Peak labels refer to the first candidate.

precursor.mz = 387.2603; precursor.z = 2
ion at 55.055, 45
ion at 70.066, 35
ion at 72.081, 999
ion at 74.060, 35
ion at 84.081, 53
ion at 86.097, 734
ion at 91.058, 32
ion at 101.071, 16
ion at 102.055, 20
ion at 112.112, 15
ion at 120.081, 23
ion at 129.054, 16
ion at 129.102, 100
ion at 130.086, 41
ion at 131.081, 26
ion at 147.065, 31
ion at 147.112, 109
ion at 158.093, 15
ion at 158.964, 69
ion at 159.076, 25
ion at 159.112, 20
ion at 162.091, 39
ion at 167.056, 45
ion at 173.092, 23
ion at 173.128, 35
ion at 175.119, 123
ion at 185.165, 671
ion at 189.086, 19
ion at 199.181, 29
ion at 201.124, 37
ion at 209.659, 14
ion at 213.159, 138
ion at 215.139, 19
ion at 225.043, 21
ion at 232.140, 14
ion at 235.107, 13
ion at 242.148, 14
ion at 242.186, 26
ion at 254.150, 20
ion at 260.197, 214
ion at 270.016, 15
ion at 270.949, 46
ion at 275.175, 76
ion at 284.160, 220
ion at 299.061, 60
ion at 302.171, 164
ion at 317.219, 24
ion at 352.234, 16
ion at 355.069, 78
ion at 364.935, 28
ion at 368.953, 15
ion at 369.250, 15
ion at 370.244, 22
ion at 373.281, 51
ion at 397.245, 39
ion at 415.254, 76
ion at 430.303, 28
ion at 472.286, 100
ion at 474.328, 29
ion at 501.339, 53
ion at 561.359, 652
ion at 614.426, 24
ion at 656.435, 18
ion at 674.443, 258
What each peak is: y1 +K (147.112), y2 +L (260.197), y3 +L (373.281), y4 +T (474.328), y5 +S (561.359), y6 +L (674.443), b2 +VL (213.159), y1-18 (129.102), y1-17 (130.086), y2-18 (242.186), y6-18 (656.435), a2 (185.165), int(LS-28) (173.128), int(ST) (189.086), int(LS) (201.124), int(TL) (215.139), int(LST-18) (284.160), int(LST) (302.171), int(LSTL) (415.254), imm. V (72.081), imm. T (74.060), imm. K-17 (84.081), imm. L/I (86.097)
Possible sequences: {"VLSTLLK": "confident"}
Modified residues: none; Matched intensity: 77%; Bonds covered: 6 of 6; Protein: Putative CRISPR-associated exonuclease, Cas4 family (NVIE_027860, A0A060HNL8); Species: Nitrososphaera viennensis; Residues the ladder does not order: none

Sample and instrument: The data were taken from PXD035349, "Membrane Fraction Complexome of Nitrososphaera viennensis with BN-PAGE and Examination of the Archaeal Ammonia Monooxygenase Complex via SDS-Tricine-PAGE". The origin of the sample is Nitrososphaera viennensis EN76. Enzyme: trypsin. Spectra from Q Exactive HF. Peaks come from MaxQuant's processed lists, in which most multiply charged fragments are given as 1+.